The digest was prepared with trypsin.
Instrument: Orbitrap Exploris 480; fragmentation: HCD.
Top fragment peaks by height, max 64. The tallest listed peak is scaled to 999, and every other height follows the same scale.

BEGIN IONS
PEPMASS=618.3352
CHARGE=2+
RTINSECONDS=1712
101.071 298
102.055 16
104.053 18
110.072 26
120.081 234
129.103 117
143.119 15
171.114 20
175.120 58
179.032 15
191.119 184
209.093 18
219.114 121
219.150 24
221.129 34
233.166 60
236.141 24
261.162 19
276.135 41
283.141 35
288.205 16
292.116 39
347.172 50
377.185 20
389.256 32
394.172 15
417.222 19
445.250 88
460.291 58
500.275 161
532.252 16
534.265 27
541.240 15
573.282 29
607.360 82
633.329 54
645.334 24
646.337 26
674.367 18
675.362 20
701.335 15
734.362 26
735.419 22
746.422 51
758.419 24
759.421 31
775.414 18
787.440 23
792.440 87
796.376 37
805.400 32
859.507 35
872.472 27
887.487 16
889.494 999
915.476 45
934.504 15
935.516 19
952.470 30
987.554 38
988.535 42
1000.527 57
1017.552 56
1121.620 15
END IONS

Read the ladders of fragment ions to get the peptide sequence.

A precursor at m/z 618.3352 with charge 2+ means a neutral mass of 1234.656 Da.

The y ions, taken from the C-terminus, build up from water plus a proton (19.018):
y1 175.120: +156.102 = R
y2 288.205: +113.085 = L/I
y3 389.256: +101.051 = T
y4 460.291: +71.035 = A
y5 607.360: +147.069 = F
y6 735.419: +128.059 = Q
y7 792.440: +57.021 = G
y8 889.494: +97.054 = P
y9 1017.552: +128.058 = Q
From the final y ion to the full peptide (MH+): 218.11 = maybe A + F; order not shown

Starting from a proton (1.007), the b series reads from the N-terminus:
b2 219.114: +218.107 = maybe A + F; order not shown
b3 347.172: +128.058 = Q

What the steps support is <218.107>QPGQFATLR; they leave the rest open. I and L are not distinguished.

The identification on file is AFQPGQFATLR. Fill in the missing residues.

Gap 218.107 -> AF (218.106)
Calculated mass 1234.646 Da; observed 1234.656 Da.

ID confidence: 99%
Peaks accounted for: {"Imm-Q": 101.07, "Imm-F": 120.08, "y1": 175.12, "a2": 191.12, "b2": 219.11, "FQ internal": 276.14, "QPG internal": 283.14, "y2": 288.21, "b3": 347.17, "y3": 389.26, "y8++": 445.25, "y4": 460.29, "y9-H2O++": 500.28, "y5": 607.36, "y6": 735.42, "y7-NH3": 775.41, "y7": 792.44, "y8-NH3": 872.47, "y8": 889.49, "y9-NH3": 1000.53, "y9": 1017.55}